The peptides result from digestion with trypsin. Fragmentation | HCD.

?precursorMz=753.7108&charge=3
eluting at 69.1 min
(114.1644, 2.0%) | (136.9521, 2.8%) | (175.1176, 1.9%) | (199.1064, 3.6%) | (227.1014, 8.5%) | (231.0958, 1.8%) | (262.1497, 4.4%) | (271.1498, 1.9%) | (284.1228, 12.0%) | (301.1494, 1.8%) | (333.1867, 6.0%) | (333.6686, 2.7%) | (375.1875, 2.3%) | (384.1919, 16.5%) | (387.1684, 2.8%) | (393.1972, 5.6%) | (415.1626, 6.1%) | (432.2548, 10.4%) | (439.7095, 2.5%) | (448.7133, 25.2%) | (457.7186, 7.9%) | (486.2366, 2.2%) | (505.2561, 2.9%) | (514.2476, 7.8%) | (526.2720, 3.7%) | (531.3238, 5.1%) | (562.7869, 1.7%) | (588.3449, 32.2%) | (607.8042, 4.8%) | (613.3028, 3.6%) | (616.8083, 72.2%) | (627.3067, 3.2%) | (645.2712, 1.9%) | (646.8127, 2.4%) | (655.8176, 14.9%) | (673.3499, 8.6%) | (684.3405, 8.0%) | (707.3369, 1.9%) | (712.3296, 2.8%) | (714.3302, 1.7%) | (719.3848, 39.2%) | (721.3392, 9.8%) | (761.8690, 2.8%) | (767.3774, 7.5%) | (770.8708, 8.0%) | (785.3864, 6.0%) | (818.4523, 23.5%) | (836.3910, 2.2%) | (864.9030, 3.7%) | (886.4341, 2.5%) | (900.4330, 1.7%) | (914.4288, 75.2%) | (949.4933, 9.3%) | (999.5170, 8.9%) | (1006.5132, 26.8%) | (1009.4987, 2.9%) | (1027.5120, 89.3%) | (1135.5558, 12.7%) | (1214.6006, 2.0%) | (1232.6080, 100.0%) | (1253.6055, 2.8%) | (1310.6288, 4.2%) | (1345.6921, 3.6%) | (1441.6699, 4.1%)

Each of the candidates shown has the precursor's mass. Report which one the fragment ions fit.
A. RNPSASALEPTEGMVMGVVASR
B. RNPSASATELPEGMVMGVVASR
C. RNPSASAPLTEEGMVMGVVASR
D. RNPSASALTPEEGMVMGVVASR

B.

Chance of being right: 0.99
Identified fragments:
m/z 175.1176: y(1)
m/z 262.1497: y(2)
m/z 333.1867: y(3)
m/z 432.2548: y(4)
m/z 531.3238: y(5)
m/z 588.3449: y(6)
m/z 719.3848: y(7)
m/z 818.4523: y(8)
m/z 949.4933: y(9)
m/z 1006.5132: y(10)
m/z 1135.5558: y(11)
m/z 1232.6080: y(12)
m/z 616.8083: y(12)^2+
m/z 1345.6921: y(13)
m/z 673.3499: y(13)^2+
m/z 271.1498: b(2)
m/z 526.2720: b(5)
m/z 613.3028: b(6)
m/z 684.3405: b(7)
m/z 785.3864: b(8)
m/z 393.1972: b(8)^2+
m/z 914.4288: b(9)
m/z 457.7186: b(9)^2+
m/z 1027.5120: b(10)
m/z 562.7869: b(11)^2+
m/z 1253.6055: b(12)
m/z 627.3067: b(12)^2+
m/z 1310.6288: b(13)
m/z 655.8176: b(13)^2+
m/z 1441.6699: b(14)
m/z 721.3392: b(14)^2+
m/z 770.8708: b(15)^2+
m/z 836.3910: b(16)^2+
m/z 864.9030: b(17)^2+
m/z 1214.6006: y(12)-18
m/z 607.8042: y(12)-18^2+
m/z 333.6686: b(7)-18^2+
m/z 767.3774: b(8)-18
m/z 384.1919: b(8)-18^2+
m/z 448.7133: b(9)-18^2+
m/z 1009.4987: b(10)-18
m/z 505.2561: b(10)-18^2+
m/z 646.8127: b(13)-18^2+
m/z 712.3296: b(14)-18^2+
m/z 761.8690: b(15)-18^2+
m/z 886.4341: a(9)
m/z 999.5170: a(10)
m/z 199.1064: internal-PE-28
m/z 227.1014: internal-PE
m/z 231.0958: internal-TE
m/z 284.1228: internal-PEG
m/z 415.1626: internal-PEGM
m/z 645.2712: internal-PEGMVM